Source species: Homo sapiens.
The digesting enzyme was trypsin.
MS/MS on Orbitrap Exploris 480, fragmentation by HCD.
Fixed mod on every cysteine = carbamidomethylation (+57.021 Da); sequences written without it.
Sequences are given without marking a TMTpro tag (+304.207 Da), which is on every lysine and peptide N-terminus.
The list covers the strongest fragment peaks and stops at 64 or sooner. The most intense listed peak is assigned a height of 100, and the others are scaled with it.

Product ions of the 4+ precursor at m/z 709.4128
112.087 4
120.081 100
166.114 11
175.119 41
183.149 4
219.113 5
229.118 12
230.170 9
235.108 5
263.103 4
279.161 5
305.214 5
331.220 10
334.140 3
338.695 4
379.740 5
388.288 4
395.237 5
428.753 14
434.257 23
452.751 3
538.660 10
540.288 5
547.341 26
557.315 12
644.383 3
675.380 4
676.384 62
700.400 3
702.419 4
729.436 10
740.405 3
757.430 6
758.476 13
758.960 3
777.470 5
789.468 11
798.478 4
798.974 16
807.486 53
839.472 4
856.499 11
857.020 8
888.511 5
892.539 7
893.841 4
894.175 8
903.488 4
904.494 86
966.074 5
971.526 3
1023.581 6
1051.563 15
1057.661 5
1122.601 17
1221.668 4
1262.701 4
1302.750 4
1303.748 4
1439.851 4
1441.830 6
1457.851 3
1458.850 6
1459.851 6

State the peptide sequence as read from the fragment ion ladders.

Since the precursor at m/z 709.4128 has charge 4+, its neutral mass is 2833.622 Da.

Take water plus a proton (19.018) as the start and read the y series from the C-terminus:
y1 175.119: +156.101 = R
y2 331.220: +156.101 = R
y4 557.315: +226.095 = a gap that could be E + P
y6 757.430: +200.115 = a gap that could be L/I + S, or T + V
y7 856.499: +99.069 = V
y8 971.526: +115.027 = D
The whole peptide (MH+) lies 1863.10 above the last y ion, matching an open gap

b series (read from the N-terminus; start 1.007, a proton):
b1 434.257: +433.250 = E with the terminal +304.21
b2 547.341: +113.084 = L/I
b3 676.384: +129.043 = E
b4 789.468: +113.084 = L/I
b5 904.494: +115.026 = D
b6 1051.563: +147.069 = F
b7 1122.601: +71.038 = A
b8 1221.668: +99.067 = V

b 1221.668 plus y 971.526 differs from the neutral mass plus two protons by 642.44 = an open gap

That gives ELELDFAV(642.44 Da)DV(200.115 Da)(226.095 Da)RR; these steps do not settle the rest. Leu and Ile weigh the same, so both are written L.

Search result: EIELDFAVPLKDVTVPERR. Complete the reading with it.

PLK[TMTpro] weighs 642.439, for the gap of 642.44.
TV weighs 200.116, for the gap of 200.115.
PE weighs 226.095, for the gap of 226.095.
Peptide mass: 2833.620 Da (calculated).

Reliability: near certain
Fragment annotation: {"112.087": "immonium R-17", "120.081": "immonium F", "166.114": "y2(2+)", "175.119": "y1", "219.113": "FA internal", "229.118": "LD internal", "235.108": "DF-28 internal", "263.103": "DF internal", "279.161": "y4(2+)", "305.214": "intact tag", "331.220": "y2", "334.140": "DFA internal", "428.753": "y7(2+)", "434.257": "b1", "538.660": "y11(3+)", "540.288": "y4-17", "547.341": "b2", "557.315": "y4", "644.383": "y14(3+)", "676.384": "b3", "702.419": "y9(2+)", "740.405": "y6-17", "757.430": "y6", "758.476": "PLKD internal", "758.960": "y10(2+)", "789.468": "b4", "798.478": "y11-18(2+)", "798.974": "y11-17(2+)", "807.486": "y11(2+)", "839.472": "y7-17", "856.499": "y7", "857.020": "y12(2+)", "892.539": "y13(2+)", "904.494": "b5", "966.074": "y14(2+)", "971.526": "y8", "1023.581": "y15(2+)", "1051.563": "b6", "1122.601": "b7", "1221.668": "b8"}